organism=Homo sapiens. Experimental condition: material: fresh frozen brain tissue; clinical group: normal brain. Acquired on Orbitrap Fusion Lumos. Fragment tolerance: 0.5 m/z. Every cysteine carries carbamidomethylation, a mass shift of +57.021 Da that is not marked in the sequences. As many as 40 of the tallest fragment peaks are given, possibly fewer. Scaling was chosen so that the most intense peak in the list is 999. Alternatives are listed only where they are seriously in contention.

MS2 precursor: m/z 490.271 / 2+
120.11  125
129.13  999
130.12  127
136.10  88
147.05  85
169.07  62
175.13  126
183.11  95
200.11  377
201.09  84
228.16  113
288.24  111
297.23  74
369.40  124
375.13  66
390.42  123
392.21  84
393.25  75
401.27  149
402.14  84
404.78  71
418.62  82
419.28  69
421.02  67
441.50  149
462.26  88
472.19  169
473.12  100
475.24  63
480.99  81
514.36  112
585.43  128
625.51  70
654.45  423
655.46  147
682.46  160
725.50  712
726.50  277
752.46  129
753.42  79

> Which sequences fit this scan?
{"VGALAS(+79.97)LIR": "98%"}

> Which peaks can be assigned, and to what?
y(1) 175.13, y(2) 288.24, y(3) 401.27, y(6) 752.46, b(3) 228.16, y(6)-H3PO4 654.45, y(7)-H3PO4 725.50, a(2) 129.13, a(3) 200.11, p-H3PO4 2+ 441.50, y(6)-H3PO4 M+1 655.46, y(7)-H3PO4 M+1 726.50, y(6) M+1 753.42

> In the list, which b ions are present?
b3.

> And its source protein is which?
Carboxypeptidase Q (CPQ, Q9Y646), residues 197 to 205.